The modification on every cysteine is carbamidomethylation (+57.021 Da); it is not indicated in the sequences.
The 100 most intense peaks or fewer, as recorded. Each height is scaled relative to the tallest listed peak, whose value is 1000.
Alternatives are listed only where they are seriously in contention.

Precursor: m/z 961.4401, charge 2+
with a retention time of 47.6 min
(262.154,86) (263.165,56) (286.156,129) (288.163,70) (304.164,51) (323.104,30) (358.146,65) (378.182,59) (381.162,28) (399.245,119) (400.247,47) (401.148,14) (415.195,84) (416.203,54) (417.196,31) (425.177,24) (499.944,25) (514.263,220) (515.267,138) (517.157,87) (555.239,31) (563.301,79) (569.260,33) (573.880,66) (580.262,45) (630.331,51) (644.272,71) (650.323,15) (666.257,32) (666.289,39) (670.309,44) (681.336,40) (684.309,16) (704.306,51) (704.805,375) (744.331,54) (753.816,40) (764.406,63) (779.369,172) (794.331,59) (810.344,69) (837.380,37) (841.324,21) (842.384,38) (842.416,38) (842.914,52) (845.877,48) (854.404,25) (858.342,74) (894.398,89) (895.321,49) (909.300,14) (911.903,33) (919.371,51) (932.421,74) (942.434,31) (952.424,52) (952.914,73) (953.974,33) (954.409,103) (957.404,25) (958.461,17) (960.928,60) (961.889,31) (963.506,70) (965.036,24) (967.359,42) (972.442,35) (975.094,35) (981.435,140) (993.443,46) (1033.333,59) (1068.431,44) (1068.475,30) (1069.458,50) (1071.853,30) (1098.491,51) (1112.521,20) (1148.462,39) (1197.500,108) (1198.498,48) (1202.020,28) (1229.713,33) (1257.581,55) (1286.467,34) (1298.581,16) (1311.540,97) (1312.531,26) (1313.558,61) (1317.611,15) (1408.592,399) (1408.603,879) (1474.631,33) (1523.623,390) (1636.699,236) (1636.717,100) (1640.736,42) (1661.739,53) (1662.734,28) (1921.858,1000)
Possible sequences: {"VWLDPNESSDISMAN[+0.9840]SR": 0.95}
Elemental formula: C80H124N22O31S | Calculated mass: 1920.8524 Da | Intensity explained: 56% | Bonds covered: 13 of 16 | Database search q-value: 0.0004 | Observed mass: 1920.866 Da | Residues the ladder does not order: S12-M13, A14-N15, S16-R17
Peak assignments: y2 262.154; b2 286.156; b3 399.245; b3 isotope 400.247; internal WLD 415.195; b4 514.263; b4 isotope 515.267; y6 666.289; y13 2+ 704.805; y14-NH3 2+ 753.816; y7 779.369; y15-NH3 2+ 810.344; b7-NH3 837.380; b7 854.404; y8 894.398; y16 2+ 911.903; precursor-H2O 2+ 952.424; precursor-NH3 2+ 952.914; y9 981.435; y10 1068.475; y11 1197.500; y11 isotope 1198.498; y12 1311.540; y13 1408.603; b13 1474.631; y14 1523.623; y15 1636.717; precursor 1921.858

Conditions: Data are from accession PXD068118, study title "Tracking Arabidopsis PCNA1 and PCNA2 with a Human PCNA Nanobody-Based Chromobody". Species sampled: Arabidopsis thaliana. The protease used was trypsin. The peptides were measured on timsTOF Pro 2.